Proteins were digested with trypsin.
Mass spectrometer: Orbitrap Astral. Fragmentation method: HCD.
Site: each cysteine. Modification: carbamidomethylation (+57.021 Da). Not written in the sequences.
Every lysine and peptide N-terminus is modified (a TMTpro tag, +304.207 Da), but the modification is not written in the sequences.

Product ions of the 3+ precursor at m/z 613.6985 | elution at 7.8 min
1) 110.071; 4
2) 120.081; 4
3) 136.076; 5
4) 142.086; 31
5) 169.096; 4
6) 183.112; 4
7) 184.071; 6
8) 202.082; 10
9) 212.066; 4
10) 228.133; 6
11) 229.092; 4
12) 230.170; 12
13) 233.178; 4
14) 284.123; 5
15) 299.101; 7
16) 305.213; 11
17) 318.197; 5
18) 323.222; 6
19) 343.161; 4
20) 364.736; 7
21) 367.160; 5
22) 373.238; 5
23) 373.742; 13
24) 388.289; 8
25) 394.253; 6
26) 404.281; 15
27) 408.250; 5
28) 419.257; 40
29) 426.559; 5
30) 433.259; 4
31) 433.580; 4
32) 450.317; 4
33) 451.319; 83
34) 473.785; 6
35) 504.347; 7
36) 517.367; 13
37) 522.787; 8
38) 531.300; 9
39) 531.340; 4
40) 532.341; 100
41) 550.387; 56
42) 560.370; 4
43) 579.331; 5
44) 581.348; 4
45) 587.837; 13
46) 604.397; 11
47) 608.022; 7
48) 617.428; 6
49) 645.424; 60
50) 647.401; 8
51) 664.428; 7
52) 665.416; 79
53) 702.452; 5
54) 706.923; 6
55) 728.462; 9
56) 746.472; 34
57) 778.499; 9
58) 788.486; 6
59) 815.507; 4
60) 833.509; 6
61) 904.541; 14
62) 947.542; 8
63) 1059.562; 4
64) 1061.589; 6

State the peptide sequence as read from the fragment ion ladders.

The 3+ precursor ion, m/z 613.6985, has neutral mass 1838.074 Da.

y series, read from the C-terminus, beginning at water plus a proton (19.018):
y1 451.319: +432.301 = K(+304.21)
y2 550.387: +99.068 = V
y3 665.416: +115.029 = D
y4 778.499: +113.083 = L/I
Gap between the last y ion and the whole peptide (MH+): 1060.58 = a gap (residues unknown)

b series, N-terminal end first, starting from the mass of a proton (1.007):
b1 419.257: +418.250 = N with the terminal +304.21
b2 532.341: +113.084 = L/I
b3 645.424: +113.083 = L/I
b4 746.472: +101.048 = T
b5 833.509: +87.037 = S
b6 947.542: +114.033 = N
b7 1061.589: +114.047 = N

The peptide matched here is NILTSNNIDVK; its mass is calculated as 1838.076 Da. These steps cannot tell L from I.

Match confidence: 0.99
Ions assigned: 451.319 = y1, 550.387 = y2, 665.416 = y3, 778.499 = y4, 419.257 = b1, 532.341 = b2, 645.424 = b3, 746.472 = b4, 833.509 = b5, 947.542 = b6, 1061.589 = b7, 647.401 = y3-H2O, 728.462 = b4-H2O, 504.347 = a2, 617.428 = a3, 608.022 = prec-NH3^3+, 184.071 = int(SN-H2O), 202.082 = int(SN), 228.133 = int(NI), 229.092 = int(NN), 343.161 = int(NID), 305.213 = cleaved tag